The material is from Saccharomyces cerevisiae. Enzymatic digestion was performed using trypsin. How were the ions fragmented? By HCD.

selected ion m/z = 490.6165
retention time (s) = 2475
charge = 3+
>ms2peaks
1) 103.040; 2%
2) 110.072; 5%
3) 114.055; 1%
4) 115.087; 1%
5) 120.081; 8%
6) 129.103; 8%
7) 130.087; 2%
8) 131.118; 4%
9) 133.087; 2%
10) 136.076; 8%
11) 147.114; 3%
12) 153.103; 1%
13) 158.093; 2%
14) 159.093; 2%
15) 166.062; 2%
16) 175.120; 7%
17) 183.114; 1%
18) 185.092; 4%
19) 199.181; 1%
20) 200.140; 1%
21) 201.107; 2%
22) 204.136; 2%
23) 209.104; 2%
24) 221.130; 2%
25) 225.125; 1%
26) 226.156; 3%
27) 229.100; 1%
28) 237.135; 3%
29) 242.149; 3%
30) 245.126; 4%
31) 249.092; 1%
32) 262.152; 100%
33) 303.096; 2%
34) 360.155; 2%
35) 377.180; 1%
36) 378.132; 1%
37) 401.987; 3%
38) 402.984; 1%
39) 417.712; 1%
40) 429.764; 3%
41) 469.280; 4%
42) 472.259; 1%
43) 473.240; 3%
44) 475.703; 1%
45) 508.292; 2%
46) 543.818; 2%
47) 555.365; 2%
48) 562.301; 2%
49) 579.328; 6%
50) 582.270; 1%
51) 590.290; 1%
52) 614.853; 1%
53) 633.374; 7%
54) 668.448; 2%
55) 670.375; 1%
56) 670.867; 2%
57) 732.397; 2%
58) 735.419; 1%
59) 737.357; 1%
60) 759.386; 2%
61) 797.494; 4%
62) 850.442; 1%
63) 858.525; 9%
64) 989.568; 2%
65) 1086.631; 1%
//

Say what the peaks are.
175.12 = y1 +R; 633.37 = y5; 858.53 = y7 +PK; 429.76 = y7++; 989.57 = y8 +M; 1086.63 = y9 +P; 543.82 = y9++; 579.33 = y10++ +A; 614.85 = y11++ +A; 242.15 = b2 +LQ; 158.09 = y1-NH3; 670.38 = y12-NH3++; 225.13 = b2-NH3; 735.42 = prec++; 120.08 = F immonium

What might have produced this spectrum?
LQAAPMPKPTLFR - 99%

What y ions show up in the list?
y1, y5, y7, y8, y9, y10 and y11.

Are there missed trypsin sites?
Missed cleavages: none.

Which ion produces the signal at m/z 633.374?
m/z 633.374 is labelled y5, which refers to the last 5 residues (PTLFR), charge 1+.

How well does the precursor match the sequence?
The error is +3.6 ppm relative to the theoretical m/z of 490.6148.